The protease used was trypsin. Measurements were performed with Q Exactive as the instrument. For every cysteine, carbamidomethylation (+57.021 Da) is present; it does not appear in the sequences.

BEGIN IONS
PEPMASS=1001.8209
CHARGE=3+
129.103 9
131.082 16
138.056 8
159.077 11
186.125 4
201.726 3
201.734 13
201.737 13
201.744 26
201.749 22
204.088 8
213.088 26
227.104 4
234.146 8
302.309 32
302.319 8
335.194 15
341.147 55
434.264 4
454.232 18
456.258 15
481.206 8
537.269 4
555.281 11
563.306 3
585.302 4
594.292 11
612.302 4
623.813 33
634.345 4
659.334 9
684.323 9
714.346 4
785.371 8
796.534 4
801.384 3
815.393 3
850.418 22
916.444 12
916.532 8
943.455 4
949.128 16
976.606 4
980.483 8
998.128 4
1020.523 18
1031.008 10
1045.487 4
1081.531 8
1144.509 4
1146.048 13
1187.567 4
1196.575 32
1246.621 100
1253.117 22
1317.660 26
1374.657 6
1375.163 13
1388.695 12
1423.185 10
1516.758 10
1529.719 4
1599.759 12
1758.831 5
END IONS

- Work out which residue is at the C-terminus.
  The residue is lysine (K).

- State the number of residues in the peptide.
  Number of residues: 30.

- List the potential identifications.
  SAPDQLTETTEEGKGAAAPEGLSEAEVTSK (prob. 0.99)

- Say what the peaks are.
  y1-H2O at 129.103; a2 at 131.082; b2 at 159.077; internal GK at 186.125; internal PD at 213.088; internal PE at 227.104; y2 at 234.146; y3 at 335.194; internal PDQ at 341.147; y4 at 434.264; internal PDQL at 454.232; b5-H2O at 481.206; internal PDQLT at 555.281; y5 at 563.306; b6-H2O at 594.292; b6 at 612.302; y12^2+ at 623.813; y6 at 634.345; y13^2+ at 659.334; internal PDQLTE at 684.323; y8 at 850.418; y28^3+ at 949.128; y20^2+ at 980.483; y10 at 1020.523; y21^2+ at 1031.008; y22^2+ at 1081.531; y23^2+ at 1146.048; y24-H2O^2+ at 1187.567; y24^2+ at 1196.575; y12 at 1246.621; y25^2+ at 1253.117; y13 at 1317.660; y27^2+ at 1374.657; y27^2+ 13C at 1375.163; y14 at 1388.695; y28^2+ at 1423.185; y16 at 1516.758